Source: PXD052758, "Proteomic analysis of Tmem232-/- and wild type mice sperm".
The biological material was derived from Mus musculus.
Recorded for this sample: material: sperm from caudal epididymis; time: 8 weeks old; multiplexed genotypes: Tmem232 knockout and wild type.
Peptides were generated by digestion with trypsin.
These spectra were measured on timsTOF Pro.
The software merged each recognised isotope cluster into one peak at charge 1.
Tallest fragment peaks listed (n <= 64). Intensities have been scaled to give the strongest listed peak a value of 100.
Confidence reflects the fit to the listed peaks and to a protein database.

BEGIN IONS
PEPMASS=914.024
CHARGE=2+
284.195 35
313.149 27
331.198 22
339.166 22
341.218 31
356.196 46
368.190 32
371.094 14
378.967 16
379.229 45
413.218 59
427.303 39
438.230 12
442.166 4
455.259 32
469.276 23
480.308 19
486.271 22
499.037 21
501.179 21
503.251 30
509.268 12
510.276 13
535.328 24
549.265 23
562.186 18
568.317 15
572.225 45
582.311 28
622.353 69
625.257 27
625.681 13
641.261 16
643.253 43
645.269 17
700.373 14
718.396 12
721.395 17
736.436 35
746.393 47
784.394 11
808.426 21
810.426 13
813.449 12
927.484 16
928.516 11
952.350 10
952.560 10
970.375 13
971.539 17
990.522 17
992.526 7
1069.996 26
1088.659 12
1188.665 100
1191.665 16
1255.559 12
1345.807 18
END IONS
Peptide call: ANLGIGIPVLASNYISPK
Chance of being right: 85%
Next best: anything else (confidence 15%)
Mods: none
Theoretical neutral mass: 1826.0302 Da
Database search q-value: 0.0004
Observed mass: 1826.033 Da
Termini: one end was not made by the enzyme
Residues whose order the peaks leave open: A1-G4, G6-I7, L10-A11, N13-I15, S16-K18
Peak identities: 331.198 [y3], 721.395 [y6], 808.426 [y7], 992.526 [y9], 1188.665 [y11], 356.196 [b4], 469.276 [b5], 736.436 [b8], 339.166 [b4-17], 509.268 [b6-17], 622.353 [b7-17], 1088.659 [b12-18], 284.195 [internal LGI], 341.218 [internal LGIG]